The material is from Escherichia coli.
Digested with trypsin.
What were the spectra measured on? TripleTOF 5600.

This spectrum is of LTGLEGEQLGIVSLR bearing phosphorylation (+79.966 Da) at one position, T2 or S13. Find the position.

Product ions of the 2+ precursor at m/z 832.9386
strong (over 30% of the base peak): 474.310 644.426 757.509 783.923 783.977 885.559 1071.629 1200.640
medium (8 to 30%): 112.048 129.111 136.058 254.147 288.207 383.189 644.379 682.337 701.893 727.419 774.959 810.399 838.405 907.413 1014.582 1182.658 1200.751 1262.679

The fragment evidence, y4 at 474.310, y8 at 885.559 and y10 at 1071.629, agrees with T2 but not with S13. The peptide is LT(+79.97)GLEGEQLGIVSLR; the site is T2.

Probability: 0.99
Assignments: 1071.629 -> y10 | 474.310 -> y4 | 885.559 -> y8 | 757.509 -> y7 | 288.207 -> y2 | 727.419 -> y14-H3PO4(2+) | 810.399 -> b8-H3PO4 | 1182.658 -> y11-H2O